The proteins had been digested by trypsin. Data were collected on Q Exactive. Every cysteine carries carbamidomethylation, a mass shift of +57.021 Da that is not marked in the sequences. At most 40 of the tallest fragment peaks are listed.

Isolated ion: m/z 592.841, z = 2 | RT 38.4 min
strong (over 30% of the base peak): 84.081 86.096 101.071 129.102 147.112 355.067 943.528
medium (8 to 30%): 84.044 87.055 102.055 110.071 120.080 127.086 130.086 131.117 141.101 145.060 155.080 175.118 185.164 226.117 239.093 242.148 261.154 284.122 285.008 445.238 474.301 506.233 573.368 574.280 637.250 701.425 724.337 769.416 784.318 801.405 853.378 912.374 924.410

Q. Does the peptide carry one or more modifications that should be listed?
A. The answer is no.

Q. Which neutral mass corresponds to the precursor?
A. (m/z − 1.00728) × 2 = 1183.667 Da.

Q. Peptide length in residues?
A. Its length is 10 residues.

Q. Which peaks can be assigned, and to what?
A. 84.04 = imm(Q-NH3) | 86.10 = imm(L/I) | 87.06 = imm(N) | 101.07 = imm(Q) | 175.12 = y1 | 242.15 = b2 | 474.30 = y4 | 573.37 = y5 | 701.43 = y6 | 943.53 = y8

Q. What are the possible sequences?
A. IQNQQVSVLR (0.99)

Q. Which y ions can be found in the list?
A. y1, y4, y5, y6 and y8.

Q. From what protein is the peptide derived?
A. Rho-associated protein kinase 2 (ROCK2, A0A671WEK3), residues 805 to 814.

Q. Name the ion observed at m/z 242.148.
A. m/z 242.148 = b2; the first 2 residues (IQ), charge 1+.